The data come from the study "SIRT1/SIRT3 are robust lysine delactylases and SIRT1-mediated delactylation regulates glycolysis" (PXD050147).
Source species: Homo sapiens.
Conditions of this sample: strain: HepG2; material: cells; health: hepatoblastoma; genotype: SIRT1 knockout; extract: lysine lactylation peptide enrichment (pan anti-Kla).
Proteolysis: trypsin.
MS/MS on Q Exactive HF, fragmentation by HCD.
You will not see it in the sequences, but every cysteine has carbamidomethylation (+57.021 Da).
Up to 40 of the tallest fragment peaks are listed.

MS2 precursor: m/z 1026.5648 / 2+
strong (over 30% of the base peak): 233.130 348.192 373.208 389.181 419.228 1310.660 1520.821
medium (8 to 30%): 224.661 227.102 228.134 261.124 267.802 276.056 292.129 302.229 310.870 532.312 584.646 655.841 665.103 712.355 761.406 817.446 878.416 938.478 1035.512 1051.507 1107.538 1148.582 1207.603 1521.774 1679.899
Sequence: FK(lac)ALPLPHFDTINLPEK
Chance of being right: 0.40
Alternatives: something else, probability 0.60
Observed mass: 2051.115 Da
Interpreted peaks: 373.208 y3+ | 1310.660 y11+ | 655.841 y11++ | 1520.821 y13+ | 817.446 y14++ | 348.192 b2+ | 419.228 b3+ | 532.312 b4+ | 1679.899 b14+ | 227.102 int(PE) | 228.134 int(IN)